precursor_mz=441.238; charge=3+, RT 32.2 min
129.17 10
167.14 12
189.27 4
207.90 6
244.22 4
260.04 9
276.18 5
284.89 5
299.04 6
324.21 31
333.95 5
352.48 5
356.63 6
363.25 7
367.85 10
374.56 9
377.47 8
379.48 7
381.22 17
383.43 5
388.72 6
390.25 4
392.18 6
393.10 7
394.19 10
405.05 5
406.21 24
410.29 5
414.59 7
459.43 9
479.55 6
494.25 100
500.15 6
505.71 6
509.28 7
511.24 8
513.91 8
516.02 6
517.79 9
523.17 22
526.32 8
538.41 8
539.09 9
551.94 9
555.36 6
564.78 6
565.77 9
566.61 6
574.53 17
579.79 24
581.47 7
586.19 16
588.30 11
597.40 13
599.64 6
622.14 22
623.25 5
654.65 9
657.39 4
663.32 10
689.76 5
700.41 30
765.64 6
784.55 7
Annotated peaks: 260.04 is y2 +LK; 586.19 is y4 +YY; 700.41 is y5 +N; 324.21 is b2 +(+57.02)-HE; 381.22 is b3 +G; 494.25 is b4 +L; 588.30 is b9++; 129.17 is y1-H2O; 363.25 is b3-H2O; 167.14 is a1; 406.21 is y3-NH3 or y6-NH3++
Candidates, best first:
1) (+57.02)-HEGLKNYYLK, 0.60
2) H(+57.02)EGLKNYYLK, 0.25
3) HE(+57.02)GLKNYYLK, 0.05

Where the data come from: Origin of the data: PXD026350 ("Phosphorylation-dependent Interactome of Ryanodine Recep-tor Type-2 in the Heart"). The sample under study is from Mus musculus. Conditions of this sample: material: heart ventricle lysate. For digestion, trypsin was used. Instrument and fragmentation method: LTQ Orbitrap Discovery, CID. Low-resolution MS/MS; allow 0.5 m/z on fragment masses.